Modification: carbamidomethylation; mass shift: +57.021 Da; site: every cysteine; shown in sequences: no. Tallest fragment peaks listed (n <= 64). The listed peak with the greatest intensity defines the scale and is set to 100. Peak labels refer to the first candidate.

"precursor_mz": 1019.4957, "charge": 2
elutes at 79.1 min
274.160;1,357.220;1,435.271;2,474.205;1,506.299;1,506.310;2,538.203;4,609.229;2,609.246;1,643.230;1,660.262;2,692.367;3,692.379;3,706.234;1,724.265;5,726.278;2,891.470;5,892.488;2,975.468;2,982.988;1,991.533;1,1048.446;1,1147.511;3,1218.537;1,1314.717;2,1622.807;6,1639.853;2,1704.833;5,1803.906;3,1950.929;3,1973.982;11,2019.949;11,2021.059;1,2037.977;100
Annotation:
435.27 → y(3)
506.31 → y(4)
692.37 → y(6)
891.47 → y(8)
1314.72 → y(12)
1704.83 → y(16)
1803.91 → y(17)
538.20 → b(5)
609.23 → b(6)
724.27 → b(7)
1048.45 → b(10)
1147.51 → b(11)
1218.54 → b(12)
474.21 → b(5)-CH4SO
660.26 → b(7)-CH4SO
2037.98 → p
Putative peptide: M(ox)SVGM(ox)ADPNLVAQGEALFR (99%)
Mods: oxidation on M1 and oxidation on M5
Theoretical neutral mass: 2036.9659 Da
Neutral mass: 2036.977 Da
Order taken from the database: M1-S2, G4-M5, P8-L10, G14-E15, L17-R19

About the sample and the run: Enzyme used for proteolysis: trypsin. Instrument | timsTOF HT.